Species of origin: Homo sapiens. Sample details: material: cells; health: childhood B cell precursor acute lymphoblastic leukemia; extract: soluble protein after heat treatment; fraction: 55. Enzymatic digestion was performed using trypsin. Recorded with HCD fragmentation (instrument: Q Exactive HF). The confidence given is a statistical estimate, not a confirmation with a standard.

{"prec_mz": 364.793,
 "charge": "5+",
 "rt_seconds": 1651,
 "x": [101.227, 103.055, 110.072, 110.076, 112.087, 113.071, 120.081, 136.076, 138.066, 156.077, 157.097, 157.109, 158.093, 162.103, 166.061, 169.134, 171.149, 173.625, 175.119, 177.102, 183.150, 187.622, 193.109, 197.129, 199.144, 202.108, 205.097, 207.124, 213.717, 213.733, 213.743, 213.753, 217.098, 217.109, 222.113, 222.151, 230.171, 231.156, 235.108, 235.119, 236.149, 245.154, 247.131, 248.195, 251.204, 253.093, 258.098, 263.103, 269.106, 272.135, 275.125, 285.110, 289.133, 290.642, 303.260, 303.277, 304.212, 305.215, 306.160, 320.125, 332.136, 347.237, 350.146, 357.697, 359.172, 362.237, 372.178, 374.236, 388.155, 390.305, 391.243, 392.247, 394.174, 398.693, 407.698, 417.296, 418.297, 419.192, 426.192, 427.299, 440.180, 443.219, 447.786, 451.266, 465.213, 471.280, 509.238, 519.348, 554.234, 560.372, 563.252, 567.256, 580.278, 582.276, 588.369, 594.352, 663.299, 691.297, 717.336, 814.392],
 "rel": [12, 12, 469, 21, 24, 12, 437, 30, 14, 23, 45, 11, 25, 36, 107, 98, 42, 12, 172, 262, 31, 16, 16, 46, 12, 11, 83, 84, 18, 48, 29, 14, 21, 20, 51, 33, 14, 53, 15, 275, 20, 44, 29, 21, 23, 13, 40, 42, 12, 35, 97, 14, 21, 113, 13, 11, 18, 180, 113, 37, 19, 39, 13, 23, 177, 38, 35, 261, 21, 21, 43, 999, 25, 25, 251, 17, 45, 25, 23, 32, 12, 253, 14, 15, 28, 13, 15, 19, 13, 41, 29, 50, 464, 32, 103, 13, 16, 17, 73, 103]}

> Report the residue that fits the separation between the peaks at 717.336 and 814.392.
Taking the difference yields 97.056, in agreement with proline (P), residue mass 97.053.

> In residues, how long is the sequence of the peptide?
Length: 13 residues.

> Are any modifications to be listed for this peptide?
Yes. On the peptide: a TMTpro tag on the N-terminus.

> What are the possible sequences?
(tmtpro)-SPVVGFDPHHHMR
Posterior probability: 99%

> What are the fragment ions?
175.119: y1, 306.160: y2, 443.219: y3, 222.113: y3²⁺, 580.278: y4, 290.642: y4²⁺, 717.336: y5, 359.172: y5²⁺, 814.392: y6, 407.698: y6²⁺, 272.135: y6³⁺, 465.213: y7²⁺, 567.256: y9²⁺, 392.247: b1, 588.369: b3, 157.109: y1-H2O, 158.093: y1-NH3, 289.133: y2-NH3, 426.192: y3-NH3, 563.252: y4-NH3, 560.372: a3, 157.097: int(VG), 169.134: int(PV-CO), 171.149: int(VV-CO), 177.102: int(GF-CO), 197.129: int(PV), 199.144: int(VV), 205.097: int(GF), 207.124: int(PH-CO), 235.108: int(FD-CO), 235.119: int(PH), 247.131: int(HH-CO), 263.103: int(FD), 269.106: int(HM), 275.125: int(HH), 320.125: int(GFD), 350.146: int(DPH), 372.178: int(PHH), 419.192: int(VGFD), 509.238: int(PHHH), 110.072: Imm-H, 112.087: Imm-R-NH3, 120.081: Imm-F, 305.215: cleaved tag

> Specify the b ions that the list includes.
b1 and b3.

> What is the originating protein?
Transducin-like enhancer protein 4 (TLE4, Q04727), residues 419 to 431.

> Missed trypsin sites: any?
The peptide contains none.

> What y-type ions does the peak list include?
y1, y2, y3, y4, y5, y6, y7 and y9.